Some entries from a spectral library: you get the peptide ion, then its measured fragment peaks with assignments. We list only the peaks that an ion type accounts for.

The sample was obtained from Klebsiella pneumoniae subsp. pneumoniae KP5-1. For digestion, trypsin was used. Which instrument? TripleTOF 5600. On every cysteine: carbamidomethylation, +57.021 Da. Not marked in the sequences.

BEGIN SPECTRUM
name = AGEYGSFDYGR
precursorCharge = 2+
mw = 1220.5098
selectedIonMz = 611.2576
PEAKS
187.073; 11% int GE | 258.109; 29% b3 | 350.138; 6% int GEY | 395.206; 21% y3 | 421.167; 11% b4 | 510.230; 18% y4 | 547.235; 10% y9(2+) | 565.242; 8% b6
657.296; 15% y5 | 726.338; 7% y6-H2O | 744.332; 37% y6 | 783.334; 5% y7-H2O | 801.345; 100% y7 | 964.415; 79% y8 | 965.403; 13% y8 isotope | 1075.434; 5% y9-H2O
1093.476; 10% y9 | 1150.452; 7% y10
END SPECTRUM
Conf.: high

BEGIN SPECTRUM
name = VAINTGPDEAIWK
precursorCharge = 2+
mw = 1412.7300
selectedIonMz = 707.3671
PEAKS
171.111; 17% b2 | 333.193; 14% y2 | 398.247; 14% b4 | 481.285; 11% b5-H2O | 499.286; 19% b5 | 646.355; 14% y5 | 858.419; 31% y7 | 915.456; 92% y8
1016.498; 64% y9 | 1112.538; 33% y10-H2O | 1113.516; 34% y10-NH3 | 1130.545; 100% y10 | 1225.627; 51% y11-H2O | 1243.625; 65% y11 | 1314.670; 6% y12
END SPECTRUM
Conf.: high

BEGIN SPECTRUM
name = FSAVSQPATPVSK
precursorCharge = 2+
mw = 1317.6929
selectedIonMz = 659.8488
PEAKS
217.100; 9% b2-H2O | 234.149; 11% y2 | 288.132; 24% b3-H2O | 306.141; 17% b3 | 377.217; 16% a4 | 405.209; 14% b4 | 430.270; 35% y4 | 474.224; 5% b5-H2O
492.245; 10% b5 | 531.303; 10% y5 | 602.292; 13% b6-H2O | 620.297; 19% b6 | 681.377; 5% y7-H2O | 699.398; 100% y7 | 809.446; 3% y8-H2O | 810.430; 4% y8-NH3
827.446; 14% y8 | 871.406; 2% b9-H2O | 889.422; 8% b9 | 896.482; 2% y9-H2O | 897.474; 4% y9-NH3 | 914.493; 79% y9 | 1013.555; 21% y10 | 1084.584; 15% y11
1171.608; 7% y12
END SPECTRUM
Conf.: high

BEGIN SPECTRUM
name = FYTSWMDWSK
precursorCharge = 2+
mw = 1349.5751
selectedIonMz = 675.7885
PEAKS
283.143; 98% a2 | 311.142; 55% b2 | 394.185; 24% b3-H2O | 412.179; 21% b3 | 420.224; 19% y3 | 512.229; 24% y8-NH3(2+) | 535.260; 19% y4 | 667.289; 82% precursor-NH3(2+)
852.369; 50% y6 | 939.399; 42% y7 | 1023.428; 18% y8-NH3 | 1040.456; 100% y8 | 1204.514; 18% b9
END SPECTRUM
Conf.: high